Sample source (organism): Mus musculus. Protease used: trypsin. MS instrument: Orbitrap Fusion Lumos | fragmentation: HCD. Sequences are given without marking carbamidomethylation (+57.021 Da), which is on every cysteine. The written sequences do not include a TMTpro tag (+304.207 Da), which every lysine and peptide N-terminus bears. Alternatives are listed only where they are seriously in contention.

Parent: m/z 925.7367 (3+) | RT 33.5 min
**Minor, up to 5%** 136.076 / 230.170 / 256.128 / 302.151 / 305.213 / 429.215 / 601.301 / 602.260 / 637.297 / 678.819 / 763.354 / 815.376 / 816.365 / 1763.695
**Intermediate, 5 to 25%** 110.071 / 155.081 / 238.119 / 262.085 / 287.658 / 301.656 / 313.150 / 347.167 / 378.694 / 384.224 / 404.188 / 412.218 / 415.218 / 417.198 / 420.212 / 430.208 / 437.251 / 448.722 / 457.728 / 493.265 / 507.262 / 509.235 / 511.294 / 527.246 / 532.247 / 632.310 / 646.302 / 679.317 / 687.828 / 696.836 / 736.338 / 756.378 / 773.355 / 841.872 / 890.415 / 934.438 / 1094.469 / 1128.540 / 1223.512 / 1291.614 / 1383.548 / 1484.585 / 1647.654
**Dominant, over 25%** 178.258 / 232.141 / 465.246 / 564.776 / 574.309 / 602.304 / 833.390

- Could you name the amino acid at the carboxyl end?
  R = arginine.

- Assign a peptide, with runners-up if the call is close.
  CHPGTGVDYTCECTPGFQGDGR [99%]

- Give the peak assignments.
  602.30 b2; 833.39 y8; 232.14 y2; 564.78 b8^2; 574.31 a2; 465.25 b1; 1094.47 y10; 527.25 int. PGTGVD; 457.73 b6^2; 448.72 b6-18^2; 934.44 y9; 1383.55 y12; 687.83 b10-18^2; 736.34 y7; 420.21 b5-18^2; 404.19 y4; 378.69 b4^2; 507.26 b7^2; 1223.51 y11; 301.66 b2^2; 262.09 int. TC; 155.08 int. PG; 417.20 y8^2; 313.15 int. PGTG; 1484.59 y13; 437.25 a1; 238.12 int. PGT-18; 646.30 b9^2; 110.07 imm(H); 1128.54 b8; 696.84 b10^2; 412.22 int. PGTGV; 532.25 y5; 679.32 y6; 1291.61 b9; 756.38 b4; 430.21 int. PGFQ; 1647.65 y14; 347.17 y3; 136.08 imm(Y); 256.13 int. PGT; 602.26 int. PGFQGD; 816.37 y8-17; 302.15 int. PGF; 637.30 b9-18^2; 429.22 b5^2; 305.21 intact tag; 815.38 y8-18

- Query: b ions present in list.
  b1, b2, b4, b5, b6, b7, b8, b9 and b10.